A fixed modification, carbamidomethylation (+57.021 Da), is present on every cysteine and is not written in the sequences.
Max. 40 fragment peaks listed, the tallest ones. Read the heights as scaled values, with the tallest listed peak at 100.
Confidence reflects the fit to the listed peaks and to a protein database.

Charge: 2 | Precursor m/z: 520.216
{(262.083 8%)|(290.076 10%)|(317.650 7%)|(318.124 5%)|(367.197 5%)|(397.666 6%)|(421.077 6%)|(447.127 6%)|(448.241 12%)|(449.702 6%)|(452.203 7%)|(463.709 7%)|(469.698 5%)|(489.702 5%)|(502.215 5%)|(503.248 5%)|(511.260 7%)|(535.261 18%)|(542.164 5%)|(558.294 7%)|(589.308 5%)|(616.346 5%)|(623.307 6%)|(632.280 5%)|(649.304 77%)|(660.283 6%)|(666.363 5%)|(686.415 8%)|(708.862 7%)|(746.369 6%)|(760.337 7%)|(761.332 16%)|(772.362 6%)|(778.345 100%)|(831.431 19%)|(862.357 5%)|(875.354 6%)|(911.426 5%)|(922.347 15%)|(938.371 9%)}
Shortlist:
- TCENSLCR, 0.99
Modified residues: only the fixed ones
Calculated monoisotopic mass: 1038.4223 Da
Cleavages seen: 4 of 7
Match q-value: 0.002
Protein match: GLIPR1-like protein 1 (Glipr1l1, Q9DAG6)
Residues: 203-210
Taxon: Mus musculus
Neutral mass: 1038.417 Da
Order not fixed by the main ion series: S5-R8
Peaks accounted for: 262.083 is b2 | 318.124 is y2-NH3 | 469.698 is y7++ | 535.261 is y4 | 632.280 is y5-NH3 | 649.304 is y5 | 760.337 is y6-H2O | 761.332 is y6-NH3 | 778.345 is y6 | 938.371 is y7

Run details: Organism(s): Mus musculus. Experimental condition: material: sperm from caudal epididymis; time: 8 weeks old; multiplexed genotypes: Tmem232 knockout and wild type. The protease here was trypsin. Source instrument: timsTOF Pro. Multiply charged fragments may be listed at their singly charged m/z, since the data were charge-deconvoluted.